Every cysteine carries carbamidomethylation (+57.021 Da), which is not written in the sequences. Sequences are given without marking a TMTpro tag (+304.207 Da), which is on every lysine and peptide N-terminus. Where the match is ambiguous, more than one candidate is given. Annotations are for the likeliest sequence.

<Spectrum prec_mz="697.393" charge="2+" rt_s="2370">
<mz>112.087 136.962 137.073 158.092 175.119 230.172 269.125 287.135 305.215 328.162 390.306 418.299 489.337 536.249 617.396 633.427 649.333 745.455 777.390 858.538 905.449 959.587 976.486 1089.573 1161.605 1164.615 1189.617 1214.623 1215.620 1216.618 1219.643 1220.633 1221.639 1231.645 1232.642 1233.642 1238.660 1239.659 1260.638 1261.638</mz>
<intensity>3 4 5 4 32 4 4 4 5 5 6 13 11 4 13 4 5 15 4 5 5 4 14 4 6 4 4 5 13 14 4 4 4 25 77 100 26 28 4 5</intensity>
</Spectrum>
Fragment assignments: 175.119 y1 | 745.455 b4 | 976.486 y8 | 617.396 b3 | 418.299 b1 | 489.337 b2 | 390.306 a1 | 305.215 whole tag | 858.538 b5 | 649.333 y5 | 328.162 internal AQQ | 905.449 y7 | 536.249 y4 | 777.390 y6 | 287.135 y2-NH3 | 959.587 b6 | 158.092 y1-NH3 | 112.087 R-NH3 immonium
Likeliest peptide: LAQQLTMER
Confidence: 99%
Elemental formula: C53[13C]7H105N15[15N]2O18S; Calculated mass: 1392.7720 Da; Share of listed intensity explained: 31%; From protein: Protein NOXP20 (FAM114A1, Q8IWE2); Protein's organism: Homo sapiens; Order not fixed by the main ion series: M7-E8

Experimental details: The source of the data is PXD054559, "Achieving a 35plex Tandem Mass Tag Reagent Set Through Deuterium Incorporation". The sample under study is from Homo sapiens. Experimental condition: material: cells. The protease used was trypsin. Fragmentation by HCD.